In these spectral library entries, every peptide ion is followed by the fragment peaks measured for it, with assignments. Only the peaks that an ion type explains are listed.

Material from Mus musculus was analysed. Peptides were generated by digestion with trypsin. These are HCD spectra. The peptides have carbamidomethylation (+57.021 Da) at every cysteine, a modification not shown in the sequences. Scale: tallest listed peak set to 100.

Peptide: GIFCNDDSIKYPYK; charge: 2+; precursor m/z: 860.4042
> 120.081 80 [imm. F];
> 129.102 36 [y1-H2O+];
> 130.086 16 [y1-NH3+];
> 133.043 10 [imm. C(cam)];
> 136.076 19 [imm. Y];
> 143.117 39 [a2+];
> 147.112 30 [y1+];
> 171.112 23 [b2+];
> 233.128 16 [YP-CO internal];
> 261.122 20 [YP internal];
> 280.111 8 [FC-CO internal];
> 292.164 6 [y2-H2O+];
> 308.106 20 [FC internal];
> 310.175 21 [y2+];
> 318.180 16 [b3+];
> 390.106 7 [CND internal];
> 407.228 100 [y3+];
> 505.132 6 [CNDD internal];
> 537.172 7 [FCND internal];
> 552.278 7 [y4-H2O+];
> 570.290 45 [y4+];
> 698.385 22 [y5+];
> 701.817 19 [y11++];
> 775.351 43 [y12++];
> 851.401 14 [precursor-H2O++];
> 898.501 15 [y7+];
> 1013.524 11 [y8+];
> 1128.550 14 [y9+];
> 1225.561 9 [y10-NH3+];
> 1242.605 30 [y10+];
> 1295.576 7 [b11-H2O+];
> 1296.548 5 [b11-NH3+];
> 1313.585 19 [b11+];
> 1385.601 9 [y11-NH3+];
> 1402.628 17 [y11+];
> 1549.688 8 [y12+]
Estimated probability: 99%

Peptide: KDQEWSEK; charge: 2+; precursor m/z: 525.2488
> 84.081 84 [imm. K-NH3];
> 101.071 9 [imm. Q];
> 101.108 7 [a1+];
> 102.055 14 [imm. E];
> 129.102 100 [y1-H2O+];
> 130.086 40 [y1-NH3+];
> 147.113 94 [y1+];
> 226.118 8 [b2-H2O+];
> 258.144 9 [y2-H2O+];
> 276.155 9 [y2+];
> 363.188 12 [y3+];
> 516.240 10 [precursor-H2O++];
> 516.736 12 [precursor-NH3++];
> 549.265 7 [y4+]
Estimated probability: 99%

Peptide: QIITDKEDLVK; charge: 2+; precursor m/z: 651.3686
> 101.071 25 [a1+];
> 102.055 14 [imm. E];
> 129.102 100 [y1-H2O+];
> 130.086 44 [y1-NH3+];
> 147.113 86 [y1+];
> 185.164 13 [LV-CO internal];
> 187.144 9 [IT-CO internal];
> 197.128 41 [IT-H2O internal];
> 213.159 10 [LV internal];
> 214.155 76 [a2+];
> 215.138 10 [IT internal];
> 224.140 23 [b2-H2O+];
> 225.123 11 [b2-NH3+];
> 242.150 41 [b2+];
> 246.181 18 [y2+];
> 359.264 13 [y3+];
> 474.252 14 [y8++];
> 530.794 17 [y9++];
> 642.369 60 [precursor-H2O++];
> 642.859 70 [precursor-NH3++];
> 731.425 13 [y6+];
> 846.452 14 [y7+];
> 926.447 11 [b8-NH3+];
> 947.508 42 [y8+];
> 1060.590 37 [y9+]
Estimated probability: 99%

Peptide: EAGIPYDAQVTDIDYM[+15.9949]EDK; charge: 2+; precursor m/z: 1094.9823
> 183.076 43 [b2-H2O+];
> 201.087 11 [b2+];
> 233.128 36 [PY-CO internal];
> 240.097 17 [b3-H2O+];
> 258.108 100 [b3+];
> 261.123 18 [PY internal];
> 262.141 7 [y2+];
> 343.197 56 [a4+];
> 353.181 8 [b4-H2O+];
> 371.192 16 [b4+];
> 376.150 70 [PYD internal];
> 447.187 32 [PYDA internal];
> 538.218 17 [y4+];
> 575.245 47 [PYDAQ internal];
> 637.280 11 [y5-CH4SO+];
> 674.315 37 [PYDAQV internal];
> 701.277 31 [y5+];
> 752.309 10 [y6-CH4SO+];
> 816.306 32 [y6+];
> 865.394 9 [y7-CH4SO+];
> 877.894 17 [y15-CH4SO++];
> 900.886 9 [y15-H2O++];
> 901.385 11 [y15-NH3++];
> 909.890 67 [y15++];
> 929.392 27 [y7+];
> 980.424 9 [y8-CH4SO+];
> 1044.416 23 [y8+];
> 1081.469 27 [y9-CH4SO+];
> 1145.466 75 [y9+];
> 1180.531 18 [y10-CH4SO+];
> 1244.535 44 [y10+];
> 1308.600 8 [y11-CH4SO+];
> 1355.568 11 [y11-NH3+];
> 1372.593 19 [y11+];
> 1379.625 11 [y12-CH4SO+];
> 1443.633 26 [y12+];
> 1494.662 11 [y13-CH4SO+];
> 1558.660 29 [y13+];
> 1721.735 8 [y14+];
> 1754.780 48 [y15-CH4SO+];
> 1800.758 7 [y15-H2O+];
> 1818.785 86 [y15+]
Estimated probability: 99%

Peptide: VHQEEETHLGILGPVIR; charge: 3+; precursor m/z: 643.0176
> 175.119 37 [y1+];
> 209.139 19 [a2+];
> 237.134 70 [b2+];
> 365.191 12 [b3+];
> 495.715 22 [b8++];
> 541.344 44 [y5+];
> 580.768 13 [b10++];
> 609.996 23 [y16+++];
> 637.307 12 [b11++];
> 654.430 46 [y6+];
> 767.510 15 [y7+];
> 824.534 100 [y8+];
> 836.948 12 [y15-H2O++];
> 837.451 41 [y15-NH3++];
> 845.961 25 [y15++];
> 853.362 13 [b7+];
> 937.619 44 [y9+]
Estimated probability: 99%